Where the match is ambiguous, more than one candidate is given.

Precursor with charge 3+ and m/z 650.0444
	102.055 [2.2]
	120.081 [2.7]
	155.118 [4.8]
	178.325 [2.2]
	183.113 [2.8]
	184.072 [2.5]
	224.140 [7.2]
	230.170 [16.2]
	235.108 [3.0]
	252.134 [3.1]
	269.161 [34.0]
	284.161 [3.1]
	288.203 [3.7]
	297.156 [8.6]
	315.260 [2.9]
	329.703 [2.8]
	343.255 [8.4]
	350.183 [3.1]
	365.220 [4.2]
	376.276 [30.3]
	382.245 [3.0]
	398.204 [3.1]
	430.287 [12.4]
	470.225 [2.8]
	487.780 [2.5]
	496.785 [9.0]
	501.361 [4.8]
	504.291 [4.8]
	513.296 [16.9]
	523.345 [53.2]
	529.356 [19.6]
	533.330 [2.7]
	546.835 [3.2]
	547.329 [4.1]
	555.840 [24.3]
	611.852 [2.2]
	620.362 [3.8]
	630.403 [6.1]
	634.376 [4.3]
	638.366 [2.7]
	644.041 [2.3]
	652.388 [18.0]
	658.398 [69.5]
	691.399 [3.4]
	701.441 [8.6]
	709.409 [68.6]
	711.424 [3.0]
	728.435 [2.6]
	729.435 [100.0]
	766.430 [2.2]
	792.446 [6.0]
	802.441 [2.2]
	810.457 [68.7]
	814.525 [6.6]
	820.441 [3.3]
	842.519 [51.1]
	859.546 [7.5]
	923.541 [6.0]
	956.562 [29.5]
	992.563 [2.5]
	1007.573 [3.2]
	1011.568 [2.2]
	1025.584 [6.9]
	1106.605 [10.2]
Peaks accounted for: immonium E at 102.06; immonium F at 120.08; internal S[-18.0106]L-CO at 155.12; internal S[-18.0106]L at 183.11; internal NS[-18.0106] at 184.07; intact tag at 230.17; internal S[-18.0106]LT at 284.16; internal LNS[-18.0106] at 297.16; a1 at 315.26; b1 at 343.26; y1 at 376.28; internal NS[-18.0106]LT at 398.20; b2 at 430.29; y7-H2O 2+ at 487.78; y7 2+ at 496.79; a3 at 501.36; y2 at 523.35; b3 at 529.36; a4 at 630.40; y3-H2O at 634.38; p-H2O 3+ at 644.04; y3 at 652.39; b4 at 658.40; y4-H2O at 691.40; a5 at 701.44; y4 at 709.41; b5-H2O at 711.42; b5 at 729.44; y5-H2O at 792.45; y5 at 810.46; a6 at 814.53; b6 at 842.52; y6 at 923.54; b7 at 956.56; y7 at 992.56; b8-H2O at 1007.57; b8 at 1025.58; y8 at 1106.61
ID: [+229.1629]-LSVEALNS[-18.0106]LTGEFK[+229.1629], strong
Mass error: +1.6 ppm
Intensity explained: 81%
Bonds covered: 13 of 13
Source protein: Creatine kinase M-type (Ckm, P07310)
Residues: 157-170
Organism: Mus musculus
Precursor neutral mass: 1947.111 Da

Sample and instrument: The sample was sourced from Mus musculus. Protein cleavage by trypsin. Spectra from Orbitrap Fusion Lumos.